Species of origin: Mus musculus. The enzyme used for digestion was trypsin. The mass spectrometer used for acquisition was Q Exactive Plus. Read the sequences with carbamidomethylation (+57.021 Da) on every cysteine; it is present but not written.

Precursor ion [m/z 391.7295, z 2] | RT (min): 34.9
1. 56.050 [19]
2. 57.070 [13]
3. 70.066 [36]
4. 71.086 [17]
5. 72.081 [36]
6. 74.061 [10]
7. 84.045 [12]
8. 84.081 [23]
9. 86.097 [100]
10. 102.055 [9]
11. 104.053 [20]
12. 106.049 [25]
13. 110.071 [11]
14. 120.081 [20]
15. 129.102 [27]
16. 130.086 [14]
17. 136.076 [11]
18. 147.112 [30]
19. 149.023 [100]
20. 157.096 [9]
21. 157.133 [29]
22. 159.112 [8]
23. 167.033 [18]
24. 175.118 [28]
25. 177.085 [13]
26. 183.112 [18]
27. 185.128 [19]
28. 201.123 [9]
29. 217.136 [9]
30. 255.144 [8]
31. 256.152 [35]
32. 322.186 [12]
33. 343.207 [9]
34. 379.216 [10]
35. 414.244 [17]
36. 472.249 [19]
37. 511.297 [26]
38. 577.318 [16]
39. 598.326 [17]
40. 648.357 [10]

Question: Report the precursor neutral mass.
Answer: In daltons, 781.444, from (m/z − 1.00728) × 2.

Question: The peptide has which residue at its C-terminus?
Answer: Arginine, written R.

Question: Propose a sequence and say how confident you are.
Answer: ALSPAAPR (99%)

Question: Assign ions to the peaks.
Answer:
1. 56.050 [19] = unassigned
2. 57.070 [13] = unassigned
3. 70.066 [36] = P immonium
4. 71.086 [17] = unassigned
5. 72.081 [36] = unassigned
6. 74.061 [10] = unassigned
7. 84.045 [12] = unassigned
8. 84.081 [23] = unassigned
9. 86.097 [100] = L/I immonium
10. 102.055 [9] = unassigned
11. 104.053 [20] = unassigned
12. 106.049 [25] = unassigned
13. 110.071 [11] = unassigned
14. 120.081 [20] = unassigned
15. 129.102 [27] = unassigned
16. 130.086 [14] = unassigned
17. 136.076 [11] = unassigned
18. 147.112 [30] = unassigned
19. 149.023 [100] = unassigned
20. 157.096 [9] = unassigned
21. 157.133 [29] = a2
22. 159.112 [8] = unassigned
23. 167.033 [18] = unassigned
24. 175.118 [28] = y1
25. 177.085 [13] = unassigned
26. 183.112 [18] = unassigned
27. 185.128 [19] = b2
28. 201.123 [9] = unassigned
29. 217.136 [9] = unassigned
30. 255.144 [8] = y2-NH3
31. 256.152 [35] = y5++
32. 322.186 [12] = unassigned
33. 343.207 [9] = y3
34. 379.216 [10] = unassigned
35. 414.244 [17] = y4
36. 472.249 [19] = unassigned
37. 511.297 [26] = unassigned
38. 577.318 [16] = unassigned
39. 598.326 [17] = y6
40. 648.357 [10] = unassigned

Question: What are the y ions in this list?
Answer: y1, y3, y4, y5 and y6.

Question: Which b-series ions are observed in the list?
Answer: b2.

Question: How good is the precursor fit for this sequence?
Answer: The m/z calculates to 391.7296, so the error is -0.2 ppm.

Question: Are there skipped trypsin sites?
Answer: There are none.